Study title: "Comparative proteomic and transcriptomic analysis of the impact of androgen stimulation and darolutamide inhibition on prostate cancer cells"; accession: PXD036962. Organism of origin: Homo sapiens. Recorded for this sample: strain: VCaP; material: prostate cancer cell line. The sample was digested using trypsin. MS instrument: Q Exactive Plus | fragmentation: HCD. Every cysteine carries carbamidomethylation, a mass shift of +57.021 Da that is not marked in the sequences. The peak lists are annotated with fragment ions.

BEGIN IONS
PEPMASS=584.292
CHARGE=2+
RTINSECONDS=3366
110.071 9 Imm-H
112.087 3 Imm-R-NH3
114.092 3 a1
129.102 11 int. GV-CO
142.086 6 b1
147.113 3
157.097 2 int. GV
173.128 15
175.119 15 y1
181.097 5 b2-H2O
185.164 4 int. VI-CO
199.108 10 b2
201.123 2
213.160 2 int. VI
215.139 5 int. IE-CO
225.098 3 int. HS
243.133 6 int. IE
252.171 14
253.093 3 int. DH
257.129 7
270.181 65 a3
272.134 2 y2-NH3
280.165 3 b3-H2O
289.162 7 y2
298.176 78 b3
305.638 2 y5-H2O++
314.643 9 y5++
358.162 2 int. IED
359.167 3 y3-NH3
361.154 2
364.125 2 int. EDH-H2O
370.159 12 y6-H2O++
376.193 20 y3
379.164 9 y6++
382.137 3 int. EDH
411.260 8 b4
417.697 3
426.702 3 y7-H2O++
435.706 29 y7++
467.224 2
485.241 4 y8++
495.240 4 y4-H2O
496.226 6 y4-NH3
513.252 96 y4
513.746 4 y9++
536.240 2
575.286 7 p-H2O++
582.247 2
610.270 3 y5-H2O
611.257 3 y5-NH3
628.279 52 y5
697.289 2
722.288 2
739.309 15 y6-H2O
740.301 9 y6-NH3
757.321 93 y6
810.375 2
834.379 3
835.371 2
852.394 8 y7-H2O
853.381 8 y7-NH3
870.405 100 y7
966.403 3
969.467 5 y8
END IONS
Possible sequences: {"[+27.9949]-LGVIEDHSNR": "high"}
PTMs: formylation on the N-terminus
Calculated monoisotopic mass: 1166.5680 Da
Bond coverage: 9 of 9
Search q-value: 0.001
Order not shown by the fragments: none